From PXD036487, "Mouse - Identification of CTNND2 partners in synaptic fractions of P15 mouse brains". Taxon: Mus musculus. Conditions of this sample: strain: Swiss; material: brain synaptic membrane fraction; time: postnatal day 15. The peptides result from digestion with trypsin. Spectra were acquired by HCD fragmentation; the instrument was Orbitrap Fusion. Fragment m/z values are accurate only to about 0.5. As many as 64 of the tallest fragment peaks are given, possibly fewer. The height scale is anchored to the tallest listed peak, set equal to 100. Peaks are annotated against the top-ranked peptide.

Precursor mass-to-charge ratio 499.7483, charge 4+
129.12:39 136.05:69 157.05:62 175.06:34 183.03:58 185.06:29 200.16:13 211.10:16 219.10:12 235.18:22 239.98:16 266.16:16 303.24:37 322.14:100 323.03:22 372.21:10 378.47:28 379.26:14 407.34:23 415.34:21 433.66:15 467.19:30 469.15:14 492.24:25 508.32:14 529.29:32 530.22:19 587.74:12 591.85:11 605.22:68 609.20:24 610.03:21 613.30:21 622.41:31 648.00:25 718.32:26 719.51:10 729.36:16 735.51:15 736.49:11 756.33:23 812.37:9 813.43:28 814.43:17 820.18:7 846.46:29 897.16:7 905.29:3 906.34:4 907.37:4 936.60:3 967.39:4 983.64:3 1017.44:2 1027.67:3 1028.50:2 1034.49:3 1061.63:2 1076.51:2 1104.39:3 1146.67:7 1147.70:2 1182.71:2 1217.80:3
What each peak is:
  175.06 y1
  322.14 y2
  219.10 y3++
  508.32 y4
  605.22 y5
  303.24 y5++
  718.32 y6
  846.46 y7
  983.64 y8
  492.24 y8++
  609.20 y10++
  756.33 y12++
  820.18 y13++
  433.66 b7++
  157.05 y1-H2O
  211.10 b2-NH3
  467.19 b4-H2O
  200.16 a2
  136.05 imm. Y
  719.51 y6 iso1
Suggested sequence: QVEQYMSFHKLPADFR
ID confidence: 99%
Mods: none | Calculated mass: 1994.9673 Da | Precursor error: -1.6 ppm | Bonds covered: 12 of 15 | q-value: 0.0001 | Species: Mus musculus | Observed mass: 1994.964 Da | Order taken from the database: Q1-E3, Y5-M6